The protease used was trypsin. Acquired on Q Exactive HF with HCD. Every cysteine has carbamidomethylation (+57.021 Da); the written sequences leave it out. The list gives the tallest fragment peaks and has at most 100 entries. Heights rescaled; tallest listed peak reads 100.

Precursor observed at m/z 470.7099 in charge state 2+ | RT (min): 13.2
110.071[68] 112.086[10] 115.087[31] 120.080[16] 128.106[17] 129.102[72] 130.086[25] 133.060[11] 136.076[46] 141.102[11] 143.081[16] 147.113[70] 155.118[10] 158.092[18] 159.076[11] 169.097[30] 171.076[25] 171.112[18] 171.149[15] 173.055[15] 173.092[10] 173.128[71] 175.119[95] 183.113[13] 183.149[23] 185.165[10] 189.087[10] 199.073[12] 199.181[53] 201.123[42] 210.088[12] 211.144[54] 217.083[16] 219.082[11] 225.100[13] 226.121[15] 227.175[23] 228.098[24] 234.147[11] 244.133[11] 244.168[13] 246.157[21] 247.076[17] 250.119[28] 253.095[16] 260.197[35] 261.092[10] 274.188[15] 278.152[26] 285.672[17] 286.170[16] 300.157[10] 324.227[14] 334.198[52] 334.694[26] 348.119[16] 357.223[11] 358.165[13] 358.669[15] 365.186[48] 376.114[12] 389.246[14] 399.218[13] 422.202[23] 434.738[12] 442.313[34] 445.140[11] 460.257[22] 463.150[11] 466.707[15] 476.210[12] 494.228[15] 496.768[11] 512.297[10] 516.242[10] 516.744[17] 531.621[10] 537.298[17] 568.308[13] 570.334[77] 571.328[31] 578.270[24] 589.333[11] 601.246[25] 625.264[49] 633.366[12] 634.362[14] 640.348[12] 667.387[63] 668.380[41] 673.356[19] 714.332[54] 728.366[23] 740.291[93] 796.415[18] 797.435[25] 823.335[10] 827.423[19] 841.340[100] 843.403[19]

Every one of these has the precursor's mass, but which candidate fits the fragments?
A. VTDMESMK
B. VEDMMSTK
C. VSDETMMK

The answer is VTDMESMK, option A.

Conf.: 99%
Peak annotations:
- y(1), 147.113
- y(2), 278.152
- y(3), 365.186
- y(4), 494.228
- y(5), 625.264
- y(6), 740.291
- y(7), 841.340
- b(2), 201.123
- y(1)-18, 129.102
- y(1)-17, 130.086
- y(4)-18, 476.210
- y(7)-18, 823.335
- b(2)-18, 183.113
- a(2), 173.128
- internal TDM, 348.119
- internal DME, 376.114
- internal DMES, 463.150